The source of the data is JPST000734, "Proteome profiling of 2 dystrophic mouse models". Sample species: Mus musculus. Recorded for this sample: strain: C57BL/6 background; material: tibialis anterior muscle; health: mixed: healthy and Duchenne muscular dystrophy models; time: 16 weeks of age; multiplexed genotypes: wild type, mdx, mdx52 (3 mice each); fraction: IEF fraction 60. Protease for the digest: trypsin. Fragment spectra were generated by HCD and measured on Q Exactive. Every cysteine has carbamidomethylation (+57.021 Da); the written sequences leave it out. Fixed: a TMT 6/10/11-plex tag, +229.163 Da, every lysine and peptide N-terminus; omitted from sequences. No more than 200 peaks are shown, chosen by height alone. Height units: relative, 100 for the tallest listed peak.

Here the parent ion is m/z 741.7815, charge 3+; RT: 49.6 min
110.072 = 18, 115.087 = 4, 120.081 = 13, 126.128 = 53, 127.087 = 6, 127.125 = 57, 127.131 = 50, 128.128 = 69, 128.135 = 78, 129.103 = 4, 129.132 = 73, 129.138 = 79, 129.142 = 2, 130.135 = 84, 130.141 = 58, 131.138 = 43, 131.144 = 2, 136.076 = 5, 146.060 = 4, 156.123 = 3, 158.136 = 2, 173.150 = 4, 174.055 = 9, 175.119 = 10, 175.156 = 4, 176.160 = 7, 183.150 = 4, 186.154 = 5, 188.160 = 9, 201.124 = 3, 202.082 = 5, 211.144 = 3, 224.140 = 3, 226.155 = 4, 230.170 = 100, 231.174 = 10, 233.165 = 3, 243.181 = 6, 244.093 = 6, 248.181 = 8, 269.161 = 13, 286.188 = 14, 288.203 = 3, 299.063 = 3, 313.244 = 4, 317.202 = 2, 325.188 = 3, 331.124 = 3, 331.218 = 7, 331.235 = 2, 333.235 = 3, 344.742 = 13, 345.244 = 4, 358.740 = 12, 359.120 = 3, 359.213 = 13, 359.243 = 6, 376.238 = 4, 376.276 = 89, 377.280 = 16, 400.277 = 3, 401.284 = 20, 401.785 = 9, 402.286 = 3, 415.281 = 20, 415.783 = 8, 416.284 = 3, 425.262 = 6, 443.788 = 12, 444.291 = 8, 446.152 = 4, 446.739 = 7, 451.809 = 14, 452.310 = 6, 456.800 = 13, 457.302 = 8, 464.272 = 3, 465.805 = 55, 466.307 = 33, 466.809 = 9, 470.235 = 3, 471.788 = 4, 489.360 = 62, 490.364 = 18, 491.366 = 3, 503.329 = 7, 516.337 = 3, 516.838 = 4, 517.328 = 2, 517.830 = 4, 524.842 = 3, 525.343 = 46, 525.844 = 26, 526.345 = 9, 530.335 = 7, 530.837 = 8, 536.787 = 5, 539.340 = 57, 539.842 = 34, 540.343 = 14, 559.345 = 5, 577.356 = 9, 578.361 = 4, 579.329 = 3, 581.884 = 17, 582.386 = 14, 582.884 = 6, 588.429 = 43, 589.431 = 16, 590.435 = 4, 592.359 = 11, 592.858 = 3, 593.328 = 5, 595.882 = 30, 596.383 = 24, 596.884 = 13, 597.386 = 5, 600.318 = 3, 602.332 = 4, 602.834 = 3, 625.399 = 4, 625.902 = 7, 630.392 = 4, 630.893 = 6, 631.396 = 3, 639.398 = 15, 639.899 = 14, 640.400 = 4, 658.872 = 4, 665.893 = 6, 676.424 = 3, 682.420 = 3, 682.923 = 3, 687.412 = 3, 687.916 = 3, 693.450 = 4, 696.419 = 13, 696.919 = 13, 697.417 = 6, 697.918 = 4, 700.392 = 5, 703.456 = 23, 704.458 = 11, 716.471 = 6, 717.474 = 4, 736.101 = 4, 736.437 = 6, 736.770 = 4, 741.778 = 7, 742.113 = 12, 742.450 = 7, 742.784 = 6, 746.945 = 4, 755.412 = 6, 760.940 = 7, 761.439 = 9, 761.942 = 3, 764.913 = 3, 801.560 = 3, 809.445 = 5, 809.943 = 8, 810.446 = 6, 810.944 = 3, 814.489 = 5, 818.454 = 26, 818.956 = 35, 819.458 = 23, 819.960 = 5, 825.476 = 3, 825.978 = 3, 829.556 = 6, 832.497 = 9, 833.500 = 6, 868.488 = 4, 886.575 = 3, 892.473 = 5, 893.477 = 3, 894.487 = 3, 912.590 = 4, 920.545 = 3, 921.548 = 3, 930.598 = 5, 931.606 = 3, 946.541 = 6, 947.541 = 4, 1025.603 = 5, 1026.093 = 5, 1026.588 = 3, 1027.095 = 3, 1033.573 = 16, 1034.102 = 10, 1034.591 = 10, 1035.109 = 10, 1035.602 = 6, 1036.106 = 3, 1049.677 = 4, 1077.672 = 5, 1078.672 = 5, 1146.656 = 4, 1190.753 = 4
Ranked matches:
1. EKLTFLSNEDVLK	near certain
Modifications: only the fixed ones
Elemental formula: C93[13C]12H174N19[15N]3O29
Calculated monoisotopic mass: 2222.3131 Da
Error: +4.3 ppm
Share of listed intensity explained: 74%
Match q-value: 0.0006
Protein: Cardiomyopathy-associated protein 5 (Cmya5, Q70KF4)
Taxon: Mus musculus
Stretches of unproven order: none
Fragment matches: 376.276 -> y1; 489.360 -> y2; 588.429 -> y3; 703.456 -> y4; 832.497 -> y5; 946.541 -> y6; 1033.573 -> y7; 1146.656 -> y8; 359.213 -> b1; 716.471 -> b2; 358.740 -> b2²⁺; 829.556 -> b3; 415.281 -> b3²⁺; 930.598 -> b4; 465.805 -> b4²⁺; 1077.672 -> b5; 539.340 -> b5²⁺; 1190.753 -> b6; 595.882 -> b6²⁺; 639.398 -> b7²⁺; 696.419 -> b8²⁺; 760.940 -> b9²⁺; 818.454 -> b10²⁺; 814.489 -> y5-H2O; 912.590 -> b4-H2O; 456.800 -> b4-H2O²⁺; 530.335 -> b5-H2O²⁺; 630.392 -> b7-H2O²⁺; 687.412 -> b8-H2O²⁺; 809.445 -> b10-H2O²⁺; 809.943 -> b10-NH3²⁺; 331.218 -> a1; 801.560 -> a3; 1049.677 -> a5; 736.101 -> precursor-NH3³⁺; 741.778 -> precursor³⁺; 201.124 -> int. LS; 202.082 -> int. SN; 244.093 -> int. NE; 331.124 -> int. SNE; 359.120 -> int. NED; 446.152 -> int. SNED; 120.081 -> F immonium; 230.170 -> intact tag; 126.128 -> reporter; 127.125 -> reporter; 127.131 -> reporter; 128.128 -> reporter; 128.135 -> reporter; 129.132 -> reporter; 129.138 -> reporter; 129.142 -> reporter; 130.135 -> reporter; 130.141 -> reporter; 131.138 -> reporter; 131.144 -> reporter; 231.174 -> intact tag iso1; 359.243 -> b2²⁺ iso1; 377.280 -> y1 iso1; 415.783 -> b3²⁺ iso1; 416.284 -> b3²⁺ iso2; 457.302 -> b4-H2O²⁺ iso1; 466.307 -> b4²⁺ iso1; 466.809 -> b4²⁺ iso2; 490.364 -> y2 iso1; 491.366 -> y2 iso2; 530.837 -> b5-H2O²⁺ iso1; 539.842 -> b5²⁺ iso1; 540.343 -> b5²⁺ iso2; 589.431 -> y3 iso1; 590.435 -> y3 iso2; 596.383 -> b6²⁺ iso1; 596.884 -> b6²⁺ iso2; 597.386 -> b6²⁺ iso3; 630.893 -> b7-H2O²⁺ iso1; 631.396 -> b7-H2O²⁺ iso2; 639.899 -> b7²⁺ iso1; 640.400 -> b7²⁺ iso2; 687.916 -> b8-H2O²⁺ iso1; 696.919 -> b8²⁺ iso1; 697.417 -> b8²⁺ iso2; 697.918 -> b8²⁺ iso3; 704.458 -> y4 iso1; 717.474 -> b2 iso1; 736.437 -> precursor-NH3³⁺ iso1; 736.770 -> precursor-NH3³⁺ iso2; 742.113 -> precursor³⁺ iso1; 742.450 -> precursor³⁺ iso2; 742.784 -> precursor³⁺ iso3; 761.439 -> b9²⁺ iso1; 761.942 -> b9²⁺ iso2; 810.446 -> b10-NH3²⁺ iso1; 810.944 -> b10-NH3²⁺ iso2; 818.956 -> b10²⁺ iso1; 819.458 -> b10²⁺ iso2; 819.960 -> b10²⁺ iso3; 833.500 -> y5 iso1; 931.606 -> b4 iso1; 947.541 -> y6 iso1; 1078.672 -> b5 iso1